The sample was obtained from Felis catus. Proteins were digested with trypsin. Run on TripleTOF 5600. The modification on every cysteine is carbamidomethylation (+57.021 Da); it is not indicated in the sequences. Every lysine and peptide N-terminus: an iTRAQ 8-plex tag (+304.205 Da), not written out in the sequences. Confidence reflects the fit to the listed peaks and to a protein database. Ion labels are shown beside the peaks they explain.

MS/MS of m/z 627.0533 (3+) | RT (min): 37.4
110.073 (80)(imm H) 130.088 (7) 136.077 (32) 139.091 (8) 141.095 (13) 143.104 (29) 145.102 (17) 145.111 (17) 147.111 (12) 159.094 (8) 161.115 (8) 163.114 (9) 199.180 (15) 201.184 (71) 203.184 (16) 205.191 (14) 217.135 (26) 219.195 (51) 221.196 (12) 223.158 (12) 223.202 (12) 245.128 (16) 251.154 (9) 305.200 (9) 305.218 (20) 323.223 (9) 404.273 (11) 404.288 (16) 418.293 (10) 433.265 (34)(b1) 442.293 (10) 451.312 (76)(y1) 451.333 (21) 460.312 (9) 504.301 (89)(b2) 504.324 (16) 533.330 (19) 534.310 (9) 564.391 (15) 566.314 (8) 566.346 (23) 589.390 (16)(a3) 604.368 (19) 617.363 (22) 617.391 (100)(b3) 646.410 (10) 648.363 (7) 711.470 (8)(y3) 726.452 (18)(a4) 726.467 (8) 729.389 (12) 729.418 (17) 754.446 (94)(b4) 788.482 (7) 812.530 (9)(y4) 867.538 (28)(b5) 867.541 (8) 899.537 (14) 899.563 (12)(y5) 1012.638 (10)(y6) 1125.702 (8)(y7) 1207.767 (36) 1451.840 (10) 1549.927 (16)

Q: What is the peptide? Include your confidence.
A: QAIHIISTFLK (prob. 0.99)